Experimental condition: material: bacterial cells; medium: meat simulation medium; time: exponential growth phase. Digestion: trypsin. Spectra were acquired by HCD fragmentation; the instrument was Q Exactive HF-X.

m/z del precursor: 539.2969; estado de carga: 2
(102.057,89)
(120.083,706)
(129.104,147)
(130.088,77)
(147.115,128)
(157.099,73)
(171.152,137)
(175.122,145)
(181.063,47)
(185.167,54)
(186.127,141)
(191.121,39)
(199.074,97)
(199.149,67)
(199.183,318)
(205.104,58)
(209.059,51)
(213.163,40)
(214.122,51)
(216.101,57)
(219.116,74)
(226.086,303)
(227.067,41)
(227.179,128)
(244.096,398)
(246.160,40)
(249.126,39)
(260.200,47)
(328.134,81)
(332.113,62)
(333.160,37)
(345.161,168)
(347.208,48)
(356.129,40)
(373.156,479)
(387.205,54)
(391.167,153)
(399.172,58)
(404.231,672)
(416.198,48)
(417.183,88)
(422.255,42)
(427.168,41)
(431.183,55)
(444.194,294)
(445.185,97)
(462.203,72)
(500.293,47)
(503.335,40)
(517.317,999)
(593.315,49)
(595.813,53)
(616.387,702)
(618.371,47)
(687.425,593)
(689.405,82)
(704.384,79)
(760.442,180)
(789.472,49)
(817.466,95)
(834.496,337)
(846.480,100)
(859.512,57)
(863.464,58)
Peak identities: 175.122 (y1), 246.160 (y2), 347.208 (y3), 404.231 (y4), 517.317 (y5), 616.387 (y6), 687.425 (y7), 834.496 (y8), 244.096 (b2), 391.167 (b3), 462.203 (b4), 387.205 (y4-NH3), 500.293 (y5-NH3), 817.466 (y8-NH3), 226.086 (b2-H2O), 227.067 (b2-NH3), 373.156 (b3-H2O), 444.194 (b4-H2O), 102.057 (a1), 216.101 (a2), 185.167 (int(VI-CO)), 191.121 (int(FA-CO)), 213.163 (int(VI)), 219.116 (int(FA)), 333.160 (int(NFA)), 120.083 (imm(F))
Peptide call: ENFAVIGTAR
Certainty: almost certain
Mods: none | Calculated monoisotopic mass: 1076.5615 Da | Mass error: +16.5 ppm | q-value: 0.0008 | Species: Brochothrix thermosphacta | Measured neutral mass: 1076.579 Da | Order not shown by the fragments: E1-N2
Probable co-eluting peptide: IIVVSDEVAADTVRK [z=3] - 147.115 (y1), 227.179 (b2), 503.335 (y4), 689.405 (y6), 760.442 (y7), 859.512 (y8)